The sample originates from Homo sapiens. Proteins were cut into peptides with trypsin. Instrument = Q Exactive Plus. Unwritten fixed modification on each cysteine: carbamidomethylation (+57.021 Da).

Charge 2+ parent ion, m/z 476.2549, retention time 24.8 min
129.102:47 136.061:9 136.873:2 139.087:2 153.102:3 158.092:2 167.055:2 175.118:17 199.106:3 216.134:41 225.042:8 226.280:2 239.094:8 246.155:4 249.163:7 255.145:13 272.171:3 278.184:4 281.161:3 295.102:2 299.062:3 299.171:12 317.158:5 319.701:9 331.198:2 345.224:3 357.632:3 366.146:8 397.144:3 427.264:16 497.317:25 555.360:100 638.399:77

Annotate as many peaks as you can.
158.092 y1-NH3, 175.118 y1, 199.106 b2-NH3, 216.134 b2, 246.155 y2, 278.184 y5++, 299.171 b3-H3PO4, 319.701 y6-H3PO4++, 345.224 y3, 397.144 b3, 427.264 p-H3PO4++, 555.360 y5, 638.399 y6-H3PO4

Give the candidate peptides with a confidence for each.
SKT(+79.97)PLVAR (99%)

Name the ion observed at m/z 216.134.
The annotation at m/z 216.134 is b2, which stands for the first 2 residues (SK), charge 1+.

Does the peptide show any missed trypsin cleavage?
1 found, after K2.

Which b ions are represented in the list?
b2 and b3.

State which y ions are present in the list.
y1, y2, y3 and y5.